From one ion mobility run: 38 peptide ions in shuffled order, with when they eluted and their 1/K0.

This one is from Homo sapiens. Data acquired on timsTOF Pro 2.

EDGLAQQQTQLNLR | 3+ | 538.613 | 55.5 min | 0.860
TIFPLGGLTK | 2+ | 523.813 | 75.3 min | 0.868
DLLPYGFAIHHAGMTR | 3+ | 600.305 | 69.4 min | 0.876
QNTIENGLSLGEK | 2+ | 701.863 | 55.5 min | 1.008
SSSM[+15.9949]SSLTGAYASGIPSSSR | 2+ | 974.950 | 55.3 min | 1.150
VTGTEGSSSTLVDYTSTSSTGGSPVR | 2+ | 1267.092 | 58.8 min | 1.300
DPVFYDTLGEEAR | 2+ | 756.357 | 70.7 min | 1.017
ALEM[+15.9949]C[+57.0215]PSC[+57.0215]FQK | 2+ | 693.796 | 41.4 min | 0.978
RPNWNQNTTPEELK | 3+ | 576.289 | 42.4 min | 0.865
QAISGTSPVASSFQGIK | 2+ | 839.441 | 61.8 min | 1.079
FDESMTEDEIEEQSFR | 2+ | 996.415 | 69.3 min | 1.147
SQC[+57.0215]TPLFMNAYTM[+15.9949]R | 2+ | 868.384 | 67.2 min | 1.103
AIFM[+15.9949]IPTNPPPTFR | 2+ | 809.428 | 81.8 min | 1.048
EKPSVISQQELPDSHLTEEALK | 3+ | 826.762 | 62.0 min | 0.994
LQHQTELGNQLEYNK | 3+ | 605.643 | 42.5 min | 0.864
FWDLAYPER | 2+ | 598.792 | 73.5 min | 0.938
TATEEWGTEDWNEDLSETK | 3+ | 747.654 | 70.7 min | 0.928
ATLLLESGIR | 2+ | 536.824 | 63.9 min | 0.891
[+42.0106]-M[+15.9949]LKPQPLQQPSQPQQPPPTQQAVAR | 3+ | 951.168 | 58.3 min | 1.079
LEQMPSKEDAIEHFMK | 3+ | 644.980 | 59.1 min | 0.955
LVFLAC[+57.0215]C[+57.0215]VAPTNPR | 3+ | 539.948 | 72.1 min | 0.890
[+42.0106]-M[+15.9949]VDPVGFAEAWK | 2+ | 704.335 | 90.8 min | 0.998
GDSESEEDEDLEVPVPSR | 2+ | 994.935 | 61.2 min | 1.132
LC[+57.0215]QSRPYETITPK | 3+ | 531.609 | 39.8 min | 0.881
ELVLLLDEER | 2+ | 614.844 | 77.1 min | 0.961
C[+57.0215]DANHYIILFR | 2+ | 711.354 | 67.9 min | 1.025
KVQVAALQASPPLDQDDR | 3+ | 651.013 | 56.8 min | 0.871
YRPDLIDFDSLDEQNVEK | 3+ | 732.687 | 75.8 min | 0.898
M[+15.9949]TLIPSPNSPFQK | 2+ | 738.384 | 66.2 min | 1.023
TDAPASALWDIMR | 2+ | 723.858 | 87.7 min | 0.992
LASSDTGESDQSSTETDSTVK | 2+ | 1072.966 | 32.7 min | 1.196
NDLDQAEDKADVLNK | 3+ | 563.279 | 50.2 min | 0.858
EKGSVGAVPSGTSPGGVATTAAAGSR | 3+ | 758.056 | 45.7 min | 0.943
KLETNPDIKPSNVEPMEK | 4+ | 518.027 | 46.5 min | 0.886
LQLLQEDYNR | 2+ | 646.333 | 58.6 min | 0.994
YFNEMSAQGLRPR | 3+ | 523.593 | 52.3 min | 0.892
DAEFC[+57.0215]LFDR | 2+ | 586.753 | 73.4 min | 0.905
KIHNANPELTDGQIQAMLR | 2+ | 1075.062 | 60.1 min | 1.231